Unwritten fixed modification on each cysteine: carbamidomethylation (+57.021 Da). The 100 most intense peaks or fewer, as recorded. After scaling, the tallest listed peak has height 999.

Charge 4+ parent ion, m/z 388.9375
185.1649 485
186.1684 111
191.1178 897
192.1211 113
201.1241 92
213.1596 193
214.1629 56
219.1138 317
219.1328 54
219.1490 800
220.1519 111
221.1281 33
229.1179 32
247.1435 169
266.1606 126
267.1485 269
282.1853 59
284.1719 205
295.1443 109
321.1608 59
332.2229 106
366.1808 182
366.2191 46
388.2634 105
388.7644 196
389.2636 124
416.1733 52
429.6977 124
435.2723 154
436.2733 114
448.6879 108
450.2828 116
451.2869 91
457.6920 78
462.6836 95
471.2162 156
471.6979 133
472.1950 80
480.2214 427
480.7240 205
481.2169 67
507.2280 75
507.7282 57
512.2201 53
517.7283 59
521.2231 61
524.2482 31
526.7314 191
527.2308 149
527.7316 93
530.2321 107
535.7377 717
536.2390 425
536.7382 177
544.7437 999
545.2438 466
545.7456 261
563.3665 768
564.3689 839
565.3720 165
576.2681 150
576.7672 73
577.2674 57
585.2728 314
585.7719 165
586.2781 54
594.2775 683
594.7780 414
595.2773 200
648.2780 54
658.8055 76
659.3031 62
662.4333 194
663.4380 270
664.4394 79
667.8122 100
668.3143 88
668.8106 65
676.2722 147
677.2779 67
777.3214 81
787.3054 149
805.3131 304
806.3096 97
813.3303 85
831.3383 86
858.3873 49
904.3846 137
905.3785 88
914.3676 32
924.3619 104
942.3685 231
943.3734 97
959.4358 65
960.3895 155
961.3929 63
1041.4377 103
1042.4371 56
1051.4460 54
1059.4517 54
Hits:
1. AFFVQ[+0.9840]TCREEHK (prob. 0.99)
Mods: deamidation on Q5 | Formula: C68H101N19O21S | Calculated monoisotopic mass: 1551.7140 Da | Error: +4.4 ppm | Intensity explained: 54% | Bonds covered: 6 of 11 | Neutral mass: 1551.721 Da
Ion assignments: 191.1178 (a2), 192.1211 (a2+i), 201.1241 (internal-VQ[+0.9840]-CO), 219.1138 (b2), 219.1490 (internal-FV-CO), 220.1519 (internal-FV-CO+i), 229.1179 (internal-VQ[+0.9840]), 247.1435 (internal-FV), 266.1606 (y2-H2O), 267.1485 (y2-NH3), 284.1719 (y2), 295.1443 (internal-FF), 366.1808 (b3), 429.6977 (y6^2), 471.2162 (y7-H2O^2), 480.2214 (y7^2), 480.7240 (y7^2+i), 524.2482 (y4-H2O), 535.7377 (y8-H2O^2), 536.2390 (y8-H2O^2+i), 536.7382 (y8-H2O^2+2i), 544.7437 (y8^2), 545.2438 (y8^2+i), 545.7456 (y8^2+2i), 585.2728 (y9-H2O^2), 585.7719 (y9-H2O^2+i), 586.2781 (y9-H2O^2+2i), 594.2775 (y9^2), 594.7780 (y9^2+i), 595.2773 (y9^2+2i), 658.8055 (y10-H2O^2), 659.3031 (y10-H2O^2+i), 667.8122 (y10^2), 668.3143 (y10^2+i), 668.8106 (y10^2+2i), 858.3873 (y6), 959.4358 (y7)

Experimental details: Sample origin: Homo sapiens. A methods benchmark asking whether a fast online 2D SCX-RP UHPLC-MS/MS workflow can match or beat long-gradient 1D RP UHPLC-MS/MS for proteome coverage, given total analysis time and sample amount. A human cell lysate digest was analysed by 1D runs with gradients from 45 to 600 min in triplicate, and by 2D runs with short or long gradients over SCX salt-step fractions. Tandem mass spectra were obtained by HCD.